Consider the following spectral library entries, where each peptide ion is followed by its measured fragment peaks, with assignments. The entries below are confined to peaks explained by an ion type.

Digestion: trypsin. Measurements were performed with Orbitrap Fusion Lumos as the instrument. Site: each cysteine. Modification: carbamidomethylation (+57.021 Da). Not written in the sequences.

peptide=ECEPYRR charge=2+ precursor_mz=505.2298
BEGIN PEAKS
pico 1009.449 intens. 1.00 (parent)
pico 574.308 intens. 0.21 (y4-NH3)
pico 591.334 intens. 0.18 (y4)
pico 880.403 intens. 0.15 (y6)
pico 175.119 intens. 0.09 (y1)
pico 272.069 intens. 0.06 (b2-H2O)
pico 703.350 intens. 0.04 (y5-NH3)
pico 290.080 intens. 0.04 (b2)
pico 835.336 intens. 0.03 (b6)
pico 102.055 intens. 0.03 (a1)
pico 477.256 intens. 0.02 (y3-NH3)
pico 112.087 intens. 0.02 (Imm-R-NH3)
pico 262.085 intens. 0.02 (a2)
pico 863.379 intens. 0.01 (y6-NH3)
pico 360.693 intens. 0.01 (y5++)
END PEAKS
Estimated confidence: 0.99

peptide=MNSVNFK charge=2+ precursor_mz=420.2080
BEGIN PEAKS
pico 104.053 intens. 1.00 (Imm-M)
pico 708.367 intens. 0.48 (y6)
pico 594.322 intens. 0.47 (y5)
pico 408.223 intens. 0.47 (y3)
pico 147.113 intens. 0.44 (y1)
pico 129.102 intens. 0.37 (y1-H2O)
pico 294.181 intens. 0.32 (y2)
pico 691.342 intens. 0.31 (y6-NH3)
pico 301.149 intens. 0.24 (internal-NSV)
pico 130.086 intens. 0.24 (y1-NH3)
pico 120.081 intens. 0.19 (Imm-F)
pico 391.196 intens. 0.16 (y3-NH3)
pico 229.063 intens. 0.14 (b2-NH3)
pico 507.292 intens. 0.12 (y4)
pico 283.141 intens. 0.10 (internal-NSV-H2O)
pico 246.090 intens. 0.09 (b2)
pico 159.113 intens. 0.08 (internal-SV-CO)
pico 202.083 intens. 0.08 (internal-NS)
pico 187.108 intens. 0.08 (internal-SV)
pico 415.193 intens. 0.06 (internal-NSVN)
pico 690.355 intens. 0.05 (y6-H2O)
pico 346.175 intens. 0.05 (y6-NH3++)
END PEAKS
Estimated confidence: 0.99

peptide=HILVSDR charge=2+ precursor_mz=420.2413
BEGIN PEAKS
pico 589.329 intens. 1.00 (y5)
pico 110.071 intens. 0.76 (Imm-H)
pico 223.155 intens. 0.72 (a2)
pico 839.476 intens. 0.49 (parent)
pico 702.413 intens. 0.47 (y6)
pico 175.119 intens. 0.42 (y1)
pico 251.150 intens. 0.24 (b2)
pico 476.245 intens. 0.15 (y4)
pico 360.151 intens. 0.13 (y3-NH3)
pico 346.223 intens. 0.10 (b3-H2O)
pico 158.092 intens. 0.07 (y1-NH3)
pico 377.178 intens. 0.05 (y3)
pico 227.175 intens. 0.04 (internal-IL)
pico 572.308 intens. 0.04 (y5-NH3)
pico 273.118 intens. 0.04 (y2-NH3)
pico 185.164 intens. 0.04 (internal-LV-CO)
pico 213.160 intens. 0.03 (internal-LV)
pico 364.234 intens. 0.03 (b3)
pico 199.180 intens. 0.03 (internal-IL-CO)
pico 459.221 intens. 0.03 (y4-NH3)
pico 571.321 intens. 0.02 (y5-H2O)
pico 112.087 intens. 0.02 (Imm-R-NH3)
pico 203.066 intens. 0.02 (internal-SD)
pico 290.146 intens. 0.01 (y2)
pico 684.406 intens. 0.01 (y6-H2O)
pico 157.109 intens. 0.01 (y1-H2O)
pico 175.071 intens. 0.01 (internal-SD-CO)
END PEAKS
Estimated confidence: 0.99